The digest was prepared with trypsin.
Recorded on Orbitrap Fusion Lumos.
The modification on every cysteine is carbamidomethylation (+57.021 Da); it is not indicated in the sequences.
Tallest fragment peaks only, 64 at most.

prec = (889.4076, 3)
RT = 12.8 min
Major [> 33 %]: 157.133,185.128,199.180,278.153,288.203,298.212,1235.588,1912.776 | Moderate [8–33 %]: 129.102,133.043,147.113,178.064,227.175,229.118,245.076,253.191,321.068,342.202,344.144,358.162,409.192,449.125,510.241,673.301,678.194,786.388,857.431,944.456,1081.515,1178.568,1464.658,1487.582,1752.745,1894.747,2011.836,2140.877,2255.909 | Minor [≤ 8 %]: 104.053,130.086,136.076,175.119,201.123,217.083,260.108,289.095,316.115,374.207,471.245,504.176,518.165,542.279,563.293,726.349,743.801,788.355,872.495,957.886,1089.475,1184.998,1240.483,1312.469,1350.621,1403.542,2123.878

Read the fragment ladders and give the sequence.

The uncharged mass of the precursor at m/z 889.4076 (3+) is 2665.201 Da.

The y ions, taken from the C-terminus, build up from water plus a proton (19.018):
y1 147.113: +128.095 = K
y2 278.153: +131.040 = M
y3 409.192: +131.039 = M
y4 510.241: +101.049 = T
y5 673.301: +163.060 = Y
y6 786.388: +113.087 = L/I
y7 857.431: +71.043 = A
y8 944.456: +87.025 = S
y9 1081.515: +137.059 = H
y10 1178.568: +97.053 = P
y11 1235.588: +57.020 = G
y12 1350.621: +115.033 = D
y13 1464.658: +114.037 = N
y15 1752.745: +288.087 = tentatively C(+57.02) + Q, order unknown
y16 1912.776: +160.031 = C(+57.02)
y17 2011.836: +99.060 = V
y18 2140.877: +129.041 = E
y19 2255.909: +115.032 = D
Beyond the last y ion, up to the whole peptide (MH+): 410.30 = an unread stretch

In the b series, reading runs from the N-terminus and begins at a proton (1.007):
b2 185.128: +184.121 = tentatively A + L/I, order unknown
b3 298.212: +113.084 = L/I

Across the two ladders, b 298.212 to the complement of y 2255.909: 113.09 = L/I

Combined: <184.121>LLDEVC<288.087>NDGPHSALYTMMK. These steps give only the mass of each gap. Leu and Ile weigh the same, so both are written L.

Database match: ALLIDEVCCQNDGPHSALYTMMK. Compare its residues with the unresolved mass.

AL weighs 184.121, for the gap of 184.121.
C[+57.0215]Q weighs 288.089, for the gap of 288.087.
Calculated mass 2665.201 Da; observed 2665.201 Da.

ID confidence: 99%
Peak assignments:
185.128 b2
157.133 a2
298.212 b3
1235.588 y11
1912.776 y16
278.153 y2
199.180 int LL-CO
245.076 int DE
510.241 y4
673.301 y5
944.456 y8
409.192 y3
2255.909 y19
147.113 y1
344.144 int DEV
1752.745 y15
358.162 int IDE
1178.568 y10
786.388 y6
229.118 int ID
342.202 int LID
2011.836 y17
1464.658 y13
227.175 int LL
129.102 y1-H2O
321.068 int CC
857.431 y7
133.043 immonium C(cam)
1081.515 y9
2140.877 y18
449.125 int CCQ
130.086 y1-NH3
1350.621 y12
217.083 int DE-CO
471.245 int LIDE
518.165 int CQND
104.053 immonium M
788.355 y14-NH3++
136.076 immonium Y
504.176 int DEVC
201.123 int ID-CO
260.108 int VC
1184.998 y20++
289.095 int CQ
2123.878 y18-NH3